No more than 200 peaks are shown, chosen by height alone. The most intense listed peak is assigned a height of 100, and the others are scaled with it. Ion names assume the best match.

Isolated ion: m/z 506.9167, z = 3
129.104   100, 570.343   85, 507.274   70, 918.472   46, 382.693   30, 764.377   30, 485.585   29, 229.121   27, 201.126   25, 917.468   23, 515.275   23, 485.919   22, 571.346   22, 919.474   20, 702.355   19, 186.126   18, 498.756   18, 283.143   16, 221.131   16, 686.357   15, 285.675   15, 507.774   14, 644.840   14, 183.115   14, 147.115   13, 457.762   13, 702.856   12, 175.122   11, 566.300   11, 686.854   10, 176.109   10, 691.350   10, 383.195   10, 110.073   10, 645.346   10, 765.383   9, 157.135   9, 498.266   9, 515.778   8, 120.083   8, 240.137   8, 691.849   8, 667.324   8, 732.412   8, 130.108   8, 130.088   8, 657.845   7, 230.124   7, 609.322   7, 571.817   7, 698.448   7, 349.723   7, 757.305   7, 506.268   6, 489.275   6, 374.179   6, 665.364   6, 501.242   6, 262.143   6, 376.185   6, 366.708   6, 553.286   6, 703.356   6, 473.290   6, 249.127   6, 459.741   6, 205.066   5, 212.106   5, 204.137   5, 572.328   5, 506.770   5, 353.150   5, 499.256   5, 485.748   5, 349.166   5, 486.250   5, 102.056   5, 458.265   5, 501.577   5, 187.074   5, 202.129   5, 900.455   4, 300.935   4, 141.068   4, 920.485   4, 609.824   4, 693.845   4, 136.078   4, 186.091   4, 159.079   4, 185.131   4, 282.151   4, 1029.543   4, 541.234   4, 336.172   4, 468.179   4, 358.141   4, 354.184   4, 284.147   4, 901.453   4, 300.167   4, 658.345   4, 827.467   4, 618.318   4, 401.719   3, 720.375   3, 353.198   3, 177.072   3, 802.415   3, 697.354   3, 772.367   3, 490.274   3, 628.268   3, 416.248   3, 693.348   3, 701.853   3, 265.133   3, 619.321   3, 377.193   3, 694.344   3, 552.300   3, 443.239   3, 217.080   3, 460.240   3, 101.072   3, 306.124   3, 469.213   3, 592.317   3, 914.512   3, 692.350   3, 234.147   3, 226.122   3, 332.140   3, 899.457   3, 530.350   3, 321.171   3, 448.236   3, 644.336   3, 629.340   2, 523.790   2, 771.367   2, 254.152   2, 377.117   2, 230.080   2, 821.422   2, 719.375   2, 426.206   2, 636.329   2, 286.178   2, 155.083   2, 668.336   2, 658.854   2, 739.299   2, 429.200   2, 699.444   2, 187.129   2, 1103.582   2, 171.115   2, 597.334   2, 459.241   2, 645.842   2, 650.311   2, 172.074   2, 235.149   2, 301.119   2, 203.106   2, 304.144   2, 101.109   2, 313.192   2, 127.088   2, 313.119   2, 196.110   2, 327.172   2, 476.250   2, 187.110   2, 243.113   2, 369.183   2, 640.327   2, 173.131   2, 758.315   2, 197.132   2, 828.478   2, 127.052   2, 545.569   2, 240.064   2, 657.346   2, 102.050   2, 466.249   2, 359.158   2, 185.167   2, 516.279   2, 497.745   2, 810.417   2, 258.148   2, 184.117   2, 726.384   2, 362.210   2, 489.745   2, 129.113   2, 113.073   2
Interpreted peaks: 175.122 is y1 +R, 473.290 is y4 +GQI, 570.343 is y5 +P, 285.675 is y5++, 698.448 is y6 +K, 349.723 is y6++, 914.512 is y8 +SE, 457.762 is y8++, 1029.543 is y9 +D, 515.275 is y9++, 571.817 is y10++ +I, 629.340 is y11++ +D, 657.845 is y12++ +G, 686.357 is y13++ +G, 205.066 is b2 +M(ox)G, 377.117 is b4 +GD, 141.068 is b2-CH4SO, 313.119 is b4-CH4SO, 426.206 is b5-CH4SO, 541.234 is b6-CH4SO, 628.268 is b7-CH4SO, 757.305 is b8-CH4SO, 177.072 is a2, 485.585 is p-CH4SO+++, 501.242 is p-NH3+++, 230.080 is GGD internal, 283.143 is PGQ internal, 101.072 is imm(Q), 101.109 is imm(K), 102.056 is imm(E), 284.147 is PGQ internal iso1, 286.178 is y5++ iso1, 458.265 is y8++ iso1, 485.919 is p-CH4SO+++ iso1, 486.250 is p-CH4SO+++ iso2, 501.577 is p-NH3+++ iso1, 515.778 is y9++ iso1, 516.279 is y9++ iso2, 571.346 is y5 iso1, 658.345 is y12++ iso1, 686.854 is y13++ iso1
Call: M(ox)GGDIDSEKPGQIR
Posterior probability: 0.99
Alternatives: none
PTMs: oxidation on M1
Theoretical neutral mass: 1517.7144 Da
Error: +9.1 ppm
Explained intensity: 27%
Bond coverage: 10 of 13
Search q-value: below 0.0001
Species: Leuconostoc gelidum
Order taken from the database: S7-E8, G11-I13
Further peaks fit a co-eluting peptide: LDANGKPTTELNDK, charge 3, m/z 505.93; its peaks: 147.115 is y1, 229.121 is b2, 262.143 is y2, 376.185 is y3, 489.275 is y4, 618.318 is y5, 917.468 is y8

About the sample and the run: Recorded for this sample: material: bacterial cells; medium: meat simulation medium; time: exponential growth phase. The digest was prepared with trypsin. The measurements used Q Exactive HF-X as the mass spectrometer and HCD for fragmentation.